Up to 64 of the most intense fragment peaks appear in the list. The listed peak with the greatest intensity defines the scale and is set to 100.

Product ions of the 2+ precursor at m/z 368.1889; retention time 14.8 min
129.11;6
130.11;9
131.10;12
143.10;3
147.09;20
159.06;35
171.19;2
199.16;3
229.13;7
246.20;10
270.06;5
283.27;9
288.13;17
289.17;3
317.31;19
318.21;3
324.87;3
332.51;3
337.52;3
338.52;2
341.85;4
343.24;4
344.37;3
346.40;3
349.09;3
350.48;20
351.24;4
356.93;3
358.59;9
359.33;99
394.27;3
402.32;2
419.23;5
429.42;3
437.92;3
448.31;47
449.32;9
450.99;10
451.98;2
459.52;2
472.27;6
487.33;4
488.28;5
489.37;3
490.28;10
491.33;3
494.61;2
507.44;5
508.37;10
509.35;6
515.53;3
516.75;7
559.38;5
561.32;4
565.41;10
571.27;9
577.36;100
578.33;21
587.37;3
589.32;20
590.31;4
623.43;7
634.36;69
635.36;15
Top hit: TGEMAVK
Assignment confidence: 99%
Explained intensity: 75% | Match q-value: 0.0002 | Organism: Clostridioides difficile | Stretches of unproven order: none
Peak identities:
129.11;6 "y1-H2O"
130.11;9 "y1-NH3"
131.10;12 "a2"
143.10;3 "unknown"
147.09;20 "y1"
159.06;35 "b2"
171.19;2 "unknown"
199.16;3 "unknown"
229.13;7 "unknown"
246.20;10 "y2"
270.06;5 "b3-H2O"
283.27;9 "unknown"
288.13;17 "b3"
289.17;3 "unknown"
317.31;19 "y3"
318.21;3 "unknown"
324.87;3 "unknown"
332.51;3 "unknown"
337.52;3 "unknown"
338.52;2 "unknown"
341.85;4 "unknown"
343.24;4 "unknown"
344.37;3 "unknown"
346.40;3 "unknown"
349.09;3 "unknown"
350.48;20 "unknown"
351.24;4 "unknown"
356.93;3 "unknown"
358.59;9 "unknown"
359.33;99 "prec-H2O²⁺"
394.27;3 "unknown"
402.32;2 "unknown"
419.23;5 "b4"
429.42;3 "unknown"
437.92;3 "unknown"
448.31;47 "y4"
449.32;9 "y4+i"
450.99;10 "unknown"
451.98;2 "unknown"
459.52;2 "unknown"
472.27;6 "b5-H2O"
487.33;4 "unknown"
488.28;5 "unknown"
489.37;3 "unknown"
490.28;10 "b5"
491.33;3 "b5+i"
494.61;2 "unknown"
507.44;5 "unknown"
508.37;10 "unknown"
509.35;6 "unknown"
515.53;3 "unknown"
516.75;7 "unknown"
559.38;5 "y5-H2O"
561.32;4 "a6"
565.41;10 "unknown"
571.27;9 "b6-H2O"
577.36;100 "y5"
578.33;21 "y5+i"
587.37;3 "unknown"
589.32;20 "b6"
590.31;4 "b6+i"
623.43;7 "unknown"
634.36;69 "y6"
635.36;15 "y6+i"

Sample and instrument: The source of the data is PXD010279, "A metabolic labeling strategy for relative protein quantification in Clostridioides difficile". Organism of origin: Clostridioides difficile 630. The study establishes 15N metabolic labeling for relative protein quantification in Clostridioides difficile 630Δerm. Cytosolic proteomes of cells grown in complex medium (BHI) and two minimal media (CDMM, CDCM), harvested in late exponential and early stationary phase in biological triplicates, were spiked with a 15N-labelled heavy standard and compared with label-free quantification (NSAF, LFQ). Experimental condition: strain: 630Δerm; material: cells; extract: cytosolic protein fraction; medium: brain heart infusion (BHI) complex medium; time: late exponential phase; internal standard: 15N-labelled cells grown on 15N-CDCM. Digested with trypsin. For these measurements the instrument was LTQ Orbitrap Velos and fragmentation was done by CID. Fragments were measured at unit resolution, so match them within 0.5 m/z.